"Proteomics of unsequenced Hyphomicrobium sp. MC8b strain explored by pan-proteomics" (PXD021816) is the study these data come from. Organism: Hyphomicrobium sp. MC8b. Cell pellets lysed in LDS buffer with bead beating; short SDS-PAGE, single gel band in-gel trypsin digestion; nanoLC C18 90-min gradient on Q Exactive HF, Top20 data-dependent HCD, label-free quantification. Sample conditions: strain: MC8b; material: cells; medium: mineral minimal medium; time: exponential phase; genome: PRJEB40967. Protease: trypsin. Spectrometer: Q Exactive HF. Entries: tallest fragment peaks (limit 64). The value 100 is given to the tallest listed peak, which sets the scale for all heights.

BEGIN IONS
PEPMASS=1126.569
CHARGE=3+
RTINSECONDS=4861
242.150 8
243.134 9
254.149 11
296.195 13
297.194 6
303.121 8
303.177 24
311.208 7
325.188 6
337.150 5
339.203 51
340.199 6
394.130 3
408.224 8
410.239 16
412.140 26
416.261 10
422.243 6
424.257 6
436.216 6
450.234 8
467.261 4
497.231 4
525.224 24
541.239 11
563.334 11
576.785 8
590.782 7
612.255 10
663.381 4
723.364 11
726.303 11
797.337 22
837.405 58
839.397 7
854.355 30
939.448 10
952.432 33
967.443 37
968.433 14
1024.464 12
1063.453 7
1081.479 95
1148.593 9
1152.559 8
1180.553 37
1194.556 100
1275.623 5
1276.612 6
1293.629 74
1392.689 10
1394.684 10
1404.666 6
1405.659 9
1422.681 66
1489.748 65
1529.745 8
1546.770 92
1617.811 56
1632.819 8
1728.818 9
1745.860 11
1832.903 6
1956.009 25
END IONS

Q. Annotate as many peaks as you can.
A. y3 = 303.18; y4 = 416.26; y5 = 563.33; y6 = 723.36; y7 = 837.41; y8 = 952.43; y10 = 1194.56; y12 = 1392.69; y13 = 1489.75; y14 = 1546.77; y15 = 1617.81; y16 = 1745.86; y18 = 1956.01; b3 = 412.14; b4 = 525.22; b5 = 612.26; b7 = 726.30; b8 = 797.34; b9 = 854.36; b10 = 967.44; b11 = 1024.46; b12 = 1081.48; b12(2+) = 541.24; b13 = 1180.55; b13(2+) = 590.78; b14 = 1293.63; b15 = 1422.68; b17 = 1632.82; y14-NH3 = 1529.75; b3-H2O = 394.13; b14-H2O = 1275.62; b14-NH3 = 1276.61; b15-H2O = 1404.67; b15-NH3 = 1405.66; a4 = 497.23; a10 = 939.45; a13 = 1152.56; a15 = 1394.68; internal LQ = 242.15; internal LE = 243.13; internal GPV = 254.15; internal PVV = 296.20; internal AGPV = 325.19; internal PLQ = 339.20; internal PLQA = 410.24; internal PLQAG = 467.26

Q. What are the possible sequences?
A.
1) NC(cam)HISGGAGIGGVLEPLQAGPVVIEDNC(cam)FIGAR: high, 90%

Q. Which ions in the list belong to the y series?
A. y3, y4, y5, y6, y7, y8, y10, y12, y13, y14, y15, y16 and y18.